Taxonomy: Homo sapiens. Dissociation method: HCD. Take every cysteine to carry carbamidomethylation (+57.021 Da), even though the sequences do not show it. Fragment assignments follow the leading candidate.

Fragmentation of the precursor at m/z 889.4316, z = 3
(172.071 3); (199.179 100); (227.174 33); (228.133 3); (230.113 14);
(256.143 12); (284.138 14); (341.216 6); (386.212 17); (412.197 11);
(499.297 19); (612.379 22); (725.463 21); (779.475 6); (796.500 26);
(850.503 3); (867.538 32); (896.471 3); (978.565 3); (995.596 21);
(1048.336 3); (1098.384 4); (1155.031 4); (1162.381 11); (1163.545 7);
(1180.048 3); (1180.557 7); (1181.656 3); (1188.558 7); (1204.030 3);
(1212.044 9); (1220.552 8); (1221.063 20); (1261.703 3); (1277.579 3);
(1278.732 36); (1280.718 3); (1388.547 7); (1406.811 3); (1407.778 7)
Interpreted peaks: 172.071 -> internal NG; 199.179 -> a2; 227.174 -> b2; 228.133 -> internal IN; 230.113 -> y2; 256.143 -> internal PW-CO; 284.138 -> internal PW; 341.216 -> b3; 386.212 -> y3; 412.197 -> internal QPW; 499.297 -> y4; 612.379 -> y5; 725.463 -> y6; 779.475 -> y7-NH3; 796.500 -> y7; 850.503 -> y8-NH3; 867.538 -> y8; 896.471 -> y15^2; 978.565 -> y9-NH3; 995.596 -> y9; 1155.031 -> y20-NH3^2; 1163.545 -> y20^2; 1188.558 -> y21-CH4SO^2; 1212.044 -> y21-NH3^2; 1220.552 -> y21^2; 1221.063 -> y21^2 M+1; 1261.703 -> y11-NH3; 1278.732 -> y11; 1388.547 -> b12
Potential peptides:
  IINGSDCDM(ox)HTQPWQAALLLRPN (confidence 0.99)
Theoretical neutral mass: 2665.2741 Da | Precursor error: -0.4 ppm | Intensity explained: 90% | Source protein: Kallikrein-5 (KLK5, Q9Y337) | Residues: 67-89